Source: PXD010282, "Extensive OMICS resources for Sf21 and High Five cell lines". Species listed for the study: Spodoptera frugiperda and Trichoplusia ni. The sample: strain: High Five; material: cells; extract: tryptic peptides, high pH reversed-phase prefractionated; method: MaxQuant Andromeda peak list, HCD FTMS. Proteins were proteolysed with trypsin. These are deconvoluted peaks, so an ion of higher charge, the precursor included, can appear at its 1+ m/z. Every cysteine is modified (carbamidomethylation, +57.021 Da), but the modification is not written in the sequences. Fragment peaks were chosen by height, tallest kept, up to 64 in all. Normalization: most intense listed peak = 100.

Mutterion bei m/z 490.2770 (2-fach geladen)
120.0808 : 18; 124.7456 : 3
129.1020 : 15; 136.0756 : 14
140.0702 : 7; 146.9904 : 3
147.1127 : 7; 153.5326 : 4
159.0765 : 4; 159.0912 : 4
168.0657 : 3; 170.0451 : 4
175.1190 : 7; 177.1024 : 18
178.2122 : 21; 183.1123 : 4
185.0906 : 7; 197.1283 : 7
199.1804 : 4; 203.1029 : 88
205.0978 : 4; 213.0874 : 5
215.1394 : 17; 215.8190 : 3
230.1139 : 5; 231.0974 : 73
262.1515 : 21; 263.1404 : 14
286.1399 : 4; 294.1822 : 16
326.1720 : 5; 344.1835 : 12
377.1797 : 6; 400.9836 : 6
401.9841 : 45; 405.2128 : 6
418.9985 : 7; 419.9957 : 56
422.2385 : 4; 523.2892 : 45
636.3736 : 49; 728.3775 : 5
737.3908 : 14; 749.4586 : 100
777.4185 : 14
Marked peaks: 749.4586: y6, 203.1029: a2, 231.0974: b2, 636.3736: y5, 523.2892: y4, 262.1515: y4^2, 120.0808: immonium F, 215.1394: int. LT, 294.1822: y2, 129.1020: y1-H2O, 344.1835: b3, 147.1127: y1, 197.1283: int. LT-H2O, 405.2128: y3-NH3, 230.1139: int. TQ, 213.0874: b2-H2O, 326.1720: b3-H2O, 422.2385: y3
Candidate: TELLTQFK
ID confidence: almost certain
Close rivals: none in contention
Calculated mass: 978.5386 Da | Mass error: +0.9 ppm | Intensity explained: 63% | Bond coverage: 6 of 7 | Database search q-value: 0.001 | Source protein: Uncharacterized protein LOC113505707 (LOC113505707, A0A7E5WU02) | Position in protein: 80-87 | Taxon: Trichoplusia ni | Residues the ladder does not order: T1-E2